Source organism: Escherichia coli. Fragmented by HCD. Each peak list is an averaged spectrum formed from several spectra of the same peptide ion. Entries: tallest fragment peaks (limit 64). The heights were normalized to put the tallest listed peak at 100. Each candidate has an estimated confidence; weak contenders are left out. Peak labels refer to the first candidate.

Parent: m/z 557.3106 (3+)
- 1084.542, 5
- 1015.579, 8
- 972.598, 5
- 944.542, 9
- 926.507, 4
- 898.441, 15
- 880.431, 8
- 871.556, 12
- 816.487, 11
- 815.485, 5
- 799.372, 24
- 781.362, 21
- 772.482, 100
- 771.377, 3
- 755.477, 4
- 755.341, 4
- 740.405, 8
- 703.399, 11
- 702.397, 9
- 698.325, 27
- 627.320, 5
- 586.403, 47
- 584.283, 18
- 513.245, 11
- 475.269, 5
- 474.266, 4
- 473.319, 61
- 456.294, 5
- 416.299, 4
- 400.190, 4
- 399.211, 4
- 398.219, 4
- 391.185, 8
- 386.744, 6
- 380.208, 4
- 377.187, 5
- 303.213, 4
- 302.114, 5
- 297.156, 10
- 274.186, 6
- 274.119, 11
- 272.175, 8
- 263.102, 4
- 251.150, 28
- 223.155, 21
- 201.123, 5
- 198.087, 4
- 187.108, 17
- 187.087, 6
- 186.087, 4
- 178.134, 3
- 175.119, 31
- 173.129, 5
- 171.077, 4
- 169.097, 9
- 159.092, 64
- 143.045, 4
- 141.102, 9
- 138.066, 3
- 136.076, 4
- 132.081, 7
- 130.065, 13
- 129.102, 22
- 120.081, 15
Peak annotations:
- 120.081: imm. F
- 159.092: imm. W
- 173.129: int. TV-CO
- 175.119: y1
- 186.087: int. AN
- 201.123: int. TV
- 223.155: a2
- 251.150: b2
- 263.102: int. FD
- 303.213: y2
- 380.208: b3-H2O
- 386.744: y6(2+)
- 391.185: b7-H2O(2+)
- 398.219: b3
- 400.190: b7(2+)
- 416.299: y3
- 456.294: y4-NH3
- 473.319: y4
- 513.245: b4
- 584.283: b5
- 586.403: y5
- 698.325: b6
- 771.377: a7
- 772.482: y6
- 781.362: b7-H2O
- 799.372: b7
- 871.556: y7
- 880.431: b8-H2O
- 898.441: b8
- 972.598: y8
Best match: HLFDANTVWLGLKR
Chance of being right: 0.99
Also possible: none
Protein: HTH-type transcriptional regulator cbl (cbl, Q47083)
Position in protein: 263-276
Species: Escherichia coli